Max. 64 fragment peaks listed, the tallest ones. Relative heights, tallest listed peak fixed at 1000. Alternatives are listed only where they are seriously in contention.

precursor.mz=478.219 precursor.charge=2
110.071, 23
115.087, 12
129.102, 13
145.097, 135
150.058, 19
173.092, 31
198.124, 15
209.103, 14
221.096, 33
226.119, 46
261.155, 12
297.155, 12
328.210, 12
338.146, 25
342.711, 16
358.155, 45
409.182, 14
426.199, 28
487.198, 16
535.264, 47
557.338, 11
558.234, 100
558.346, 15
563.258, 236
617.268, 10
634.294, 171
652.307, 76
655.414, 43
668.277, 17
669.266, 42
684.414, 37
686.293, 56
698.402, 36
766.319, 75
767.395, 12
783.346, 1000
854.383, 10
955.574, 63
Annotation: 110.071 -> immonium H; 145.097 -> a(2); 150.058 -> y(1); 173.092 -> b(2); 198.124 -> internal-PQ-CO; 209.103 -> internal-HA; 221.096 -> y(2); 226.119 -> internal-PQ; 297.155 -> internal-APQ; 338.146 -> internal-AEH; 358.155 -> y(3); 409.182 -> internal-AEHA; 426.199 -> internal-PQAE; 487.198 -> y(4); 558.234 -> y(5); 563.258 -> internal-PQAEH; 634.294 -> internal-PQAEHA; 668.277 -> y(6)-H2O; 669.266 -> y(6)-NH3; 686.293 -> y(6); 766.319 -> y(7)-NH3; 783.346 -> y(7); 854.383 -> y(8)
Potential peptides:
- TAPQAEHAM - confident
Modified residues: none; Molecular formula: C39H62N12O14S; Calculated monoisotopic mass: 954.4229 Da; Bonds covered: 8 of 8; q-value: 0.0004; Protein: Clustered mitochondria protein homolog (CLUH, O75153); Residues: 323-331; Species: Homo sapiens; Precursor neutral mass: 954.423 Da; Order not fixed by the main ion series: none

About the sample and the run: The sample under study is from Homo sapiens. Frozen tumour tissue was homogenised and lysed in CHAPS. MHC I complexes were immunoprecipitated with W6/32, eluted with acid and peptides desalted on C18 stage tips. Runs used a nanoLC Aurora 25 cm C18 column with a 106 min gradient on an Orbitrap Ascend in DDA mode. Sample details: material: primary tumor tissue (colon); clinical group: colorectal adenocarcinoma; extract: HLA class I peptides (W6/32 immunoprecipitation). Peptides analyzed as is, no protease digest. Data acquired on Orbitrap Ascend.